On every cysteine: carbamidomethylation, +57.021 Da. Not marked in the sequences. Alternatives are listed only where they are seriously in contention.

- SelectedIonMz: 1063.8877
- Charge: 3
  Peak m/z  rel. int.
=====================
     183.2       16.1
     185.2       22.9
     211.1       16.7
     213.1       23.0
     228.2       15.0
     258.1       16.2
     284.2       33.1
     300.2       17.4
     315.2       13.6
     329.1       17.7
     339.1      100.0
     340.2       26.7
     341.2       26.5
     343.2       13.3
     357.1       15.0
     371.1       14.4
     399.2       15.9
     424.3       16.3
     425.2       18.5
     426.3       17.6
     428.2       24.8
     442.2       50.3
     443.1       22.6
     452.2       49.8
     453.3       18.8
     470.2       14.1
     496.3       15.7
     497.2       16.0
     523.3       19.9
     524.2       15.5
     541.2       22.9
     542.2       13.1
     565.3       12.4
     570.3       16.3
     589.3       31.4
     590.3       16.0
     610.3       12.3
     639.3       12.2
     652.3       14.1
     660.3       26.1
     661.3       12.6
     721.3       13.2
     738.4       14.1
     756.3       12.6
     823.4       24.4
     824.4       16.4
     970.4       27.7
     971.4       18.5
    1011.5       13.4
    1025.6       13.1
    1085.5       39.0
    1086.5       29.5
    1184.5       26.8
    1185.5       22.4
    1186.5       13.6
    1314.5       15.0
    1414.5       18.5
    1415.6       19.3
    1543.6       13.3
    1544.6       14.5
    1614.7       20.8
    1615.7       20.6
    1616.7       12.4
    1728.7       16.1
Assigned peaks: 442.2 y4, 452.2 b5-H2O, 1085.5 y9, 284.2 y2 or b3, 589.3 y5, 1086.5 y9 iso1, 970.4 y8, 1184.5 y10, 341.2 y3, 660.3 y6, 428.2 b9++, 823.4 y7, 213.1 b2, 541.2 b6, 185.2 a2, 1185.5 y10 iso1, 1614.7 y14, 1615.7 y14 iso1, 523.3 b6-H2O, 1415.6 y12 iso1, 453.3 b5-H2O iso1, 971.4 y8 iso1, 425.2 y4-NH3, 1414.5 y12, 824.4 y7 iso1, 590.3 y5 iso1, 399.2 b4, 1544.6 y13 iso1, 470.2 b5, 652.3 b7-NH3, 738.4 b8-H2O, 1011.5 b11, 1543.6 y13, 661.3 y6 iso1, 756.3 b8
Peptide candidates:
1) VLADAAQSVGVLPLQLAETEVDFYAFTGHK | 0.99
PTMs: none
Theoretical neutral mass: 3188.6394 Da
Precursor error: +0.6 ppm
Source protein: Aminotransferase, class V (Tery_0185, Q119Z8)
Protein positions: 194-223

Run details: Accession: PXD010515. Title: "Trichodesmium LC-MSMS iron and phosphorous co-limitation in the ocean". In terms of species, the sample is from Trichodesmium erythraeum IMS101. Sample conditions: strain: IMS101. Digestion protease: trypsin. The experiment used Orbitrap Fusion as its mass spectrometer. Low-resolution MS/MS; allow 0.5 m/z on fragment masses.